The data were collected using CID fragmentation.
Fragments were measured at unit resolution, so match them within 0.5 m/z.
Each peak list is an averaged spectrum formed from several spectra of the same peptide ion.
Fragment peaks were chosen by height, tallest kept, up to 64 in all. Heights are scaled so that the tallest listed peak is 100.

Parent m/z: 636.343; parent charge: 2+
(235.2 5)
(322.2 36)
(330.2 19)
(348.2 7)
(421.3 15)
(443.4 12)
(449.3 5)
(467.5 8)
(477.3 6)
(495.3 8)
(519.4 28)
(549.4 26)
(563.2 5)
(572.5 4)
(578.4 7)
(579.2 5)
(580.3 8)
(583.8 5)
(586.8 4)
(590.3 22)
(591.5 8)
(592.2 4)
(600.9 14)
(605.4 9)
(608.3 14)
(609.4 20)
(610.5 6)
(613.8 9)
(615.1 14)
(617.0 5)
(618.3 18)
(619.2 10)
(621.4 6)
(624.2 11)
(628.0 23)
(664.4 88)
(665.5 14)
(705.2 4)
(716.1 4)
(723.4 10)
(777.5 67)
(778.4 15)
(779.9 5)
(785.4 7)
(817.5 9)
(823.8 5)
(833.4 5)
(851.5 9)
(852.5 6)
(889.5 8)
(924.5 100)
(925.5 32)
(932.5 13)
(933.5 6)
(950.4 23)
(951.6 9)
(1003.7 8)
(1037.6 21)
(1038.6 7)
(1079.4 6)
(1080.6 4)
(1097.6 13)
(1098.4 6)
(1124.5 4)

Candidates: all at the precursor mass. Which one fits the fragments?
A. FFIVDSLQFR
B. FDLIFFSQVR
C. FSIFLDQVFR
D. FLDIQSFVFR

Answer: C

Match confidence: 99%
Fragment assignments: b(2) at 235.2, y(2) at 322.2, b(3)-H2O at 330.2, b(3) at 348.2, y(3) at 421.3, b(4)-H2O at 477.3, b(4) at 495.3, y(8) 2+ at 519.4, y(4) at 549.4, b(5)-H2O at 590.3, b(5) at 608.3, y(5) at 664.4, y(5) 13C at 665.5, b(6) at 723.4, y(6) at 777.5, y(6) 13C at 778.4, b(7)-H2O at 833.4, b(7) at 851.5, b(7) 13C at 852.5, y(7) at 924.5, y(7) 13C at 925.5, b(8)-H2O at 932.5, b(8) at 950.4, b(8) 13C at 951.6, y(8) at 1037.6, y(8) 13C at 1038.6, b(9) at 1097.6, b(9) 13C at 1098.4